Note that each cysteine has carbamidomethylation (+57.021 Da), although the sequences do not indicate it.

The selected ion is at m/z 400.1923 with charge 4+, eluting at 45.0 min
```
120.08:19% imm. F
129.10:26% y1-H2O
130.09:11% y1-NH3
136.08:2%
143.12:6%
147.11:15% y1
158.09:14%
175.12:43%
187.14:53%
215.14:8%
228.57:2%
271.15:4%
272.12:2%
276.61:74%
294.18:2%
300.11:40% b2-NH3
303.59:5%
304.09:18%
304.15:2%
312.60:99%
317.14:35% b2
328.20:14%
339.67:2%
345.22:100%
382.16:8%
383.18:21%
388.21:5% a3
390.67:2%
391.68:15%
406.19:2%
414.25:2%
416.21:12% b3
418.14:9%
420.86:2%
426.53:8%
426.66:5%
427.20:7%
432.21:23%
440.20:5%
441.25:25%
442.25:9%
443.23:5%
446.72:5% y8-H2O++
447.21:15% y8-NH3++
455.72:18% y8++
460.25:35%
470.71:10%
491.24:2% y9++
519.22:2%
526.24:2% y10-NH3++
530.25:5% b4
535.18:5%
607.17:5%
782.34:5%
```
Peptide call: CRVNSAAFPAPIEK with a calcium ion in place of two protons (+37.947 Da); the site is not settled
Estimated confidence: less likely, 35%

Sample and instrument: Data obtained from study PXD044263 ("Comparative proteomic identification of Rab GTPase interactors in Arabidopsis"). This one is from Arabidopsis thaliana. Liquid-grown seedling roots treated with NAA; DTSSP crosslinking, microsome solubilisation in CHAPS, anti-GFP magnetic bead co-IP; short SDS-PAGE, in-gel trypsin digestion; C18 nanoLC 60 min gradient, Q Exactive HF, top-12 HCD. Experimental condition: strain: Col-0; material: roots; treatment: naphthyl acetic acid; dose: 5 µM; time: 3 days after treatment (17 days growth); medium: 0.3x Murashige and Skoog, 1% sucrose, liquid; extract: anti-GFP co-immunoprecipitation of crosslinked microsomes. The proteins were cleaved with trypsin.